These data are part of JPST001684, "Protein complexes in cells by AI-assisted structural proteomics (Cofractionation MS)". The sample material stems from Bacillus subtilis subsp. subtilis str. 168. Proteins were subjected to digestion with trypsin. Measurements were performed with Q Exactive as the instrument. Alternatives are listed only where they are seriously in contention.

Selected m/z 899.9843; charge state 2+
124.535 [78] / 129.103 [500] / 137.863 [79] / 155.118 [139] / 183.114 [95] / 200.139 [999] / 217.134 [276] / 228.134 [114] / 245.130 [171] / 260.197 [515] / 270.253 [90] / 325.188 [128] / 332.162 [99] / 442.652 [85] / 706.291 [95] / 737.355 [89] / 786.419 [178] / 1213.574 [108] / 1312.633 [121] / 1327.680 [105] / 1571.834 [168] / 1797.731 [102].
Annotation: 260.197 is y2, 1571.834 is y13, 786.419 is y13²⁺, 228.134 is b2, 325.188 is b3, 1213.574 is b10, 200.139 is a2, 217.134 is PF-CO internal, 245.130 is PF internal, 332.162 is PFS internal
Best hit: NLPFSFQNQHQVVKL - 0.90
Chemical formula: C83H127N23O22
Monoisotopic mass: 1797.9526 Da
Intensity explained: 64%
Species: Bacillus subtilis
Stretches of unproven order: N1-L2, F4-H10, Q11-V13, K14-L15